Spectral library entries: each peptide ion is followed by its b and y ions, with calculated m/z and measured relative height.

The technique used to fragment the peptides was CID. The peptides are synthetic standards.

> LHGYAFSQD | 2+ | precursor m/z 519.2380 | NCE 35
251.150	0.04 b2,
262.103	0.11 y2,
308.172	0.02 b3,
345.174	0.07 b6²⁺,
349.135	0.31 y3,
388.690	0.19 b7²⁺,
452.719	0.63 b8²⁺,
462.696	0.07 y8²⁺,
471.235	0.09 b4,
496.204	0.20 y4,
542.272	0.23 b5,
567.241	0.07 y5,
689.341	1.00 b6,
776.373	0.37 b7,
787.326	0.04 y7,
904.431	0.14 b8

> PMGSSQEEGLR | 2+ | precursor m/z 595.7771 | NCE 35
175.119	0.01 y1,
229.101	0.12 b2,
286.122	0.05 b3,
345.224	0.12 y3,
373.154	0.04 b4,
460.186	0.01 b5,
474.267	0.13 y4,
481.731	0.01 y9²⁺,
547.251	0.14 y10²⁺,
588.245	0.02 b6,
603.310	0.08 y5,
717.287	0.04 b7,
731.368	0.10 y6,
818.400	0.19 y7,
846.330	0.05 b8,
905.432	0.11 y8,
962.454	1.00 y9,
1016.435	0.03 b10,
1093.494	0.16 y10

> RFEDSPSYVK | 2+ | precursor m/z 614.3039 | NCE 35
246.181	0.10 y2,
304.177	0.01 b2,
398.198	0.01 y7²⁺,
409.245	0.05 y3,
410.185	0.02 b7²⁺,
433.219	0.08 b3,
491.717	0.07 b8²⁺,
496.277	0.04 y4,
536.253	0.07 y9²⁺,
541.251	0.02 b9²⁺,
548.246	1.00 b4,
593.329	0.10 y5,
635.278	0.10 b5,
680.361	0.72 y6,
795.388	0.05 y7,
819.363	0.17 b7,
924.431	0.02 y8,
982.427	0.46 b8,
1071.499	0.06 y9,
1081.495	0.40 b9

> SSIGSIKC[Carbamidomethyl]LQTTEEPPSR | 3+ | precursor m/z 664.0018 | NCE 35
228.632	0.06 y4²⁺,
288.155	0.03 b3,
345.177	0.03 b4,
359.204	0.06 y3,
408.198	0.06 y7²⁺,
432.209	0.06 b5,
456.257	1.00 y4,
458.722	0.19 y8²⁺,
473.755	0.06 b9²⁺,
522.751	0.09 y9²⁺,
537.784	0.25 b10²⁺,
545.293	0.12 b6,
579.293	0.44 y10²⁺,
585.299	0.66 y5,
588.308	0.22 b11²⁺,
638.832	0.22 b12²⁺,
673.388	0.06 b7,
703.353	0.41 b13²⁺,
714.342	0.50 y6,
723.356	0.19 y12²⁺,
767.875	0.66 b14²⁺,
779.898	0.12 y13²⁺,
815.389	0.28 y7,
816.401	0.22 b15²⁺,
823.414	0.09 y14²⁺,
833.419	0.03 b8,
851.925	0.50 y15²⁺,
864.927	0.06 b16²⁺,
908.467	0.22 y16²⁺,
916.437	0.38 y8,
946.503	0.16 b9,
951.983	0.03 y17²⁺,
1044.496	0.06 y9,
1074.561	0.19 b10,
1175.609	0.03 b11

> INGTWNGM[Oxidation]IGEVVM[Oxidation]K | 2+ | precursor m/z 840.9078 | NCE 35
294.148	0.20 y2,
386.203	0.06 b4,
393.217	0.39 y3,
396.220	0.02 y7²⁺,
492.285	0.41 y4,
555.270	0.09 y10²⁺,
572.283	0.05 b5,
621.328	0.11 y5,
648.310	0.17 y11²⁺,
678.349	1.00 y6,
686.326	0.21 b6,
698.834	0.09 y12²⁺,
727.344	0.56 y13²⁺,
743.347	0.05 b7,
784.366	0.23 y14²⁺,
791.433	0.56 y7,
890.383	0.05 b8,
938.469	0.17 y8,
995.490	0.70 y9,
1003.467	0.20 b9,
1060.488	0.03 b10,
1109.533	0.68 y10,
1189.531	0.18 b11,
1288.599	0.21 b12,
1295.612	0.41 y11,
1387.667	0.17 b13,
1396.660	0.05 y12,
1453.681	0.09 y13,
1534.703	0.06 b14

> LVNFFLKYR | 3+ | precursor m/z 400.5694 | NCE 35
213.160	0.15 b2,
338.182	0.01 y2,
437.253	0.02 y6²⁺,
494.274	1.00 y7²⁺,
543.808	0.33 y8²⁺,
726.430	0.01 y5

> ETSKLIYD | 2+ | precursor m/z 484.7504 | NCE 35
231.098	0.01 b2,
280.158	0.03 b5²⁺,
297.108	1.00 y2,
369.705	0.01 y6²⁺,
410.192	0.11 y3,
418.232	0.03 b7²⁺,
420.229	0.01 y7²⁺,
523.276	0.10 y4,
651.371	0.01 y5,
672.393	0.07 b6,
738.403	0.07 y6,
835.456	0.03 b7

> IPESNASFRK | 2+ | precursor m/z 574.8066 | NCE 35
211.144	0.02 b2,
340.187	0.02 b3,
405.217	0.03 y7²⁺,
450.282	0.01 y3,
469.738	0.04 y8²⁺,
501.754	0.04 b9²⁺,
518.265	1.00 y9²⁺,
537.314	0.04 y4,
608.352	0.03 y5,
722.394	0.03 y6,
809.426	0.10 y7,
938.469	0.09 y8,
1002.500	0.03 b9,
1035.522	0.04 y9

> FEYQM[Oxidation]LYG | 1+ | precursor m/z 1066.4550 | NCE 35
440.182	0.03 b3,
499.222	0.03 y4,
568.240	0.02 b4,
627.281	0.02 y5,
715.276	0.14 b5,
790.344	0.07 y6,
828.360	0.44 b6,
919.387	0.01 y7,
991.423	1.00 b7

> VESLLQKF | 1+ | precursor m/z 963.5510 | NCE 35
294.181	0.07 y2,
316.150	0.07 b3,
422.240	0.21 y3,
429.234	0.10 b4,
535.324	0.23 y4,
542.318	0.42 b5,
648.408	0.15 y5,
670.377	0.62 b6,
735.440	1.00 y6,
798.472	0.43 b7,
864.483	0.04 y7